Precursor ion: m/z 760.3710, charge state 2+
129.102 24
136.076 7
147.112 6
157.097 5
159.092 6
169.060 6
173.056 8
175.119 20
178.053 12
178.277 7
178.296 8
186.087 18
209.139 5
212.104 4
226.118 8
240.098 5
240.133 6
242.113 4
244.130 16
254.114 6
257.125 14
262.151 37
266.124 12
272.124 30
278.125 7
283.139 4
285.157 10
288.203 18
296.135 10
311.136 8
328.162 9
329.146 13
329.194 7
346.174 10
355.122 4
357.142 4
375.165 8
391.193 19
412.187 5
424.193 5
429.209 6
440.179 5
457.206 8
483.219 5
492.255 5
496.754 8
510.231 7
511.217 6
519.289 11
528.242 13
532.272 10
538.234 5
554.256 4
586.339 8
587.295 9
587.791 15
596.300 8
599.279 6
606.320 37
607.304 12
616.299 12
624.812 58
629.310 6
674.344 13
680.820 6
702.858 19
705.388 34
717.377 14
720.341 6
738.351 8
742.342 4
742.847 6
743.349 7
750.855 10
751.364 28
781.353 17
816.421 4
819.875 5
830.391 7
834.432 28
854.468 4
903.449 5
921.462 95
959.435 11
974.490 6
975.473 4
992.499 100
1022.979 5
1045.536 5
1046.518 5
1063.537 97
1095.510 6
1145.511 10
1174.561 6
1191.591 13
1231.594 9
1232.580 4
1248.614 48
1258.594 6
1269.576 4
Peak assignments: internal GV-CO 129.102 | internal GV 157.097 | b2 173.056 | y1 175.119 | internal GQ 186.087 | a3 244.130 | b3-H2O 254.114 | internal GQA 257.125 | y2 262.151 | b3 272.124 | internal VGQ 285.157 | b4-H2O 311.136 | internal GQAA 328.162 | b4 329.146 | y3 391.193 | a5 429.209 | b5-NH3 440.179 | b5 457.206 | y9²⁺ 496.754 | b6-H2O 510.231 | b6-NH3 511.217 | y4 519.289 | b6 528.242 | y10²⁺ 532.272 | y11-H2O²⁺ 587.295 | y11-NH3²⁺ 587.791 | y11²⁺ 596.300 | b7 599.279 | y5 606.320 | y12-NH3²⁺ 616.299 | y12²⁺ 624.812 | y13²⁺ 674.344 | y14²⁺ 702.858 | y6 705.388 | p-H2O²⁺ 751.364 | y7-H2O 816.421 | y7 834.432 | y8-H2O 903.449 | y8 921.462 | y9-H2O 974.490 | y9-NH3 975.473 | y9 992.499 | y10-NH3 1046.518 | y10 1063.537 | y11-NH3 1174.561 | y11 1191.591 | y12-NH3 1231.594 | y12 1248.614 | b13 1258.594
Top hit: DGVGQAASEVSKESR [0.99]
Modified residues: none; Formula: C60H102N20O26; Monoisotopic mass: 1518.7274 Da; Precursor mass error: +0.0 ppm; Explained intensity: 73%; Cleavages seen: 14 of 14; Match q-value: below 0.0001; Order taken from the database: none

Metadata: Organism of origin: Mus musculus. Conditions of this sample: material: chromatoid body from testis; genotype: control (Smg6 floxed, Ngn3-Cre negative); extract: DDX4 immunoprecipitation (chromatoid body isolation). The proteins were cleaved with trypsin. Instrument: LTQ Orbitrap Elite, HCD.